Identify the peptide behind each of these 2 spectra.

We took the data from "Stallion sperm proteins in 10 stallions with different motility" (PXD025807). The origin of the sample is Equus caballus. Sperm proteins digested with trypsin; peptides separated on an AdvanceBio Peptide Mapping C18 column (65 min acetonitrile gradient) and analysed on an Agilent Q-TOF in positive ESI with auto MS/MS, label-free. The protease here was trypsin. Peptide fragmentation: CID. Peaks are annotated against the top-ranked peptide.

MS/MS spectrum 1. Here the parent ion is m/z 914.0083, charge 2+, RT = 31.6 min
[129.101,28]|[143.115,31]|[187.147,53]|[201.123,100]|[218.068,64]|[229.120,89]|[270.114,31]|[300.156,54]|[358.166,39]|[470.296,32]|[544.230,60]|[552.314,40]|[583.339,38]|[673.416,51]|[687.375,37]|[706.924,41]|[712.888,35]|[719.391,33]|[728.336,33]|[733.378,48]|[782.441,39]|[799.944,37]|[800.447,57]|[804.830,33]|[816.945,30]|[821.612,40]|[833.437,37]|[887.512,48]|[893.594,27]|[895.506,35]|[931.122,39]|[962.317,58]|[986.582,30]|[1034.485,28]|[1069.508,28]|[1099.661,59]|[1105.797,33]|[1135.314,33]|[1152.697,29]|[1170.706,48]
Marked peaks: 129.10: y1-H2O, 201.12: a2, 229.12: b2, 300.16: b3, 544.23: b5, 673.42: y6, 706.92: y13 2+, 728.34: b7, 799.94: y15 2+, 800.45: y15 2+ isotope, 887.51: y8, 986.58: y9, 1099.66: y10, 1152.70: y11-H2O, 1170.71: y11
ID: DLADELALVDVAVDKLK (99%)
Error: -0.9 ppm | Backbone bonds with an ion: 9 of 16 | From protein: L-lactate dehydrogenase (LDHC, A0A5F5PIH4) | Order not shown by the fragments: D1-L2, D10-V11, A12-K17

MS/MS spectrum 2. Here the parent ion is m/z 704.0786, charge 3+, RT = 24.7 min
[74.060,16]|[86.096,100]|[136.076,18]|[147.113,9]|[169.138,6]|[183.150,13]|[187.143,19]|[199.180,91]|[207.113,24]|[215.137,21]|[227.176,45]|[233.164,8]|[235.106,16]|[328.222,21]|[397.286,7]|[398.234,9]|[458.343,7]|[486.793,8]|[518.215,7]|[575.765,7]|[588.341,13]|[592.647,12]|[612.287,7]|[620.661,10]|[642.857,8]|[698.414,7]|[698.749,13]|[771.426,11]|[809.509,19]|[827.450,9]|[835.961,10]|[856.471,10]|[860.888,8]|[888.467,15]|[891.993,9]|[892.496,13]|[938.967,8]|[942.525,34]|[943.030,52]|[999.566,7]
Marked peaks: 74.06: y1 2+, 86.10: immonium L/I, 136.08: immonium Y, 147.11: y1, 187.14: internal-IT-CO, 199.18: a2, 215.14: internal-IT, 227.18: b2, 328.22: b3, 486.79: y8 2+, 771.43: y13 2+, 809.51: y7, 891.99: y15 2+, 892.50: y15 2+ isotope, 942.53: y16 2+, 943.03: y16 2+ isotope
ID: LITLQNPETKYPLPLIEK (90%)
Error: +2.6 ppm | Backbone bonds with an ion: 6 of 17 | From protein: NADH-cytochrome b5 reductase (CYB5R2, F7DV24) | Order not shown by the fragments: L4-Q5, N6-K10, P12-E17